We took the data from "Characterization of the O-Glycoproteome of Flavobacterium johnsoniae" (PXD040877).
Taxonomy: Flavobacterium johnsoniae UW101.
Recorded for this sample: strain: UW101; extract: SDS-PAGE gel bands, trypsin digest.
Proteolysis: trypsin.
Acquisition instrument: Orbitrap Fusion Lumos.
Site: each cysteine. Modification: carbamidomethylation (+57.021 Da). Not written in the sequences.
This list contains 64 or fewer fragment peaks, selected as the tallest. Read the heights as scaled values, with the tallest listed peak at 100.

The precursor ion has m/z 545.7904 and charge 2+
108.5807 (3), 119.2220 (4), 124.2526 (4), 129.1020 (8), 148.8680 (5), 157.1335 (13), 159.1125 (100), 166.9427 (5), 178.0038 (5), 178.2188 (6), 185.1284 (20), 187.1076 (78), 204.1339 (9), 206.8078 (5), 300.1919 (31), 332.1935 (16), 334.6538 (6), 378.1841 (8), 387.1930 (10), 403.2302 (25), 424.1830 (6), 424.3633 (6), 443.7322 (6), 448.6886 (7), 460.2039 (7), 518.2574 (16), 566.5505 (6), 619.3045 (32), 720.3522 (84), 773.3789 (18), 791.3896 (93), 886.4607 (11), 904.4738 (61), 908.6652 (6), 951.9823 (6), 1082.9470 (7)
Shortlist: {"SVIATTDAQGK": "99%"}
Chemical formula: C45H79N13O18
Precursor mass error: -0.3 ppm
Share of listed intensity explained: 86%
Bonds covered: 8 of 10
Protein match: Chitinase ChiA (chiA, A5FB63)
Location: 759-769
Species: Flavobacterium johnsoniae
Observed mass: 1089.566 Da
Interpreted peaks: y2 (204.1339); y3 (332.1935); y4 (403.2302); y5 (518.2574); y6 (619.3045); y7 (720.3522); y8 (791.3896); y9 (904.4738); b2 (187.1076); b3 (300.1919); y1-H2O (129.1020); y8-H2O (773.3789); y8-H2O^2 (387.1930); y9-H2O (886.4607); y9-H2O^2 (443.7322); a2 (159.1125); int. IA-CO (157.1335); int. IA (185.1284)